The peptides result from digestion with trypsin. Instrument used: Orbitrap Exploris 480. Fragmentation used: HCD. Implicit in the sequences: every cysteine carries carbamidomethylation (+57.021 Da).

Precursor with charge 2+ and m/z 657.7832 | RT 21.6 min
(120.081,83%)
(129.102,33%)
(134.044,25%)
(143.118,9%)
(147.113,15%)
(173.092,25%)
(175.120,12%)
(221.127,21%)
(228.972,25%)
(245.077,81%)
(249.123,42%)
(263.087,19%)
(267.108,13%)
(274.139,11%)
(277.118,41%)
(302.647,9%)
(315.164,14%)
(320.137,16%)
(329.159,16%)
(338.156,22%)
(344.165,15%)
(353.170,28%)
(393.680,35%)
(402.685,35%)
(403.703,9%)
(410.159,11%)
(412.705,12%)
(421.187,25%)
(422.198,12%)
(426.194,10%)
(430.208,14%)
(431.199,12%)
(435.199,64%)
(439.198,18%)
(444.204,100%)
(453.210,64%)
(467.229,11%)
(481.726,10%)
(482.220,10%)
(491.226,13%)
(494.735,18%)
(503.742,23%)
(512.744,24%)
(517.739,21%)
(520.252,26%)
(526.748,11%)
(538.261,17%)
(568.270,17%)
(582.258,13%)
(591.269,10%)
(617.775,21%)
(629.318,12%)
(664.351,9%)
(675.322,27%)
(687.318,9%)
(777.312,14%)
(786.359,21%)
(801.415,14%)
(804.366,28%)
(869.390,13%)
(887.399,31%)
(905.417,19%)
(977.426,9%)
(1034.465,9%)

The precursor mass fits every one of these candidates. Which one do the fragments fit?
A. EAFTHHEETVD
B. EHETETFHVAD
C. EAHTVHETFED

C, which is EAHTVHETFED. Matched b and y ions: 2 for A, 3 for B and 14 for C.

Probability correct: 0.99
Marked peaks:
120.081 → immonium F
134.044 → y1
173.092 → a2
221.127 → internal-TF-CO
245.077 → y2-H2O
249.123 → internal-TF
263.087 → y2
267.108 → internal-HE
277.118 → internal-FE
320.137 → b3-H2O
329.159 → b6-H2O++
393.680 → b7-H2O++
402.685 → b7++
410.159 → y3
421.187 → b4-H2O
439.198 → b4
444.204 → b8-H2O++
453.210 → b8++
467.229 → internal-TVHE
517.739 → b9-H2O++
520.252 → b5-H2O
526.748 → b9++
538.261 → b5
582.258 → b10-H2O++
591.269 → b10++
675.322 → b6
777.312 → y6
786.359 → b7-H2O
804.366 → b7
887.399 → b8-H2O
905.417 → b8
977.426 → y8
1034.465 → b9-H2O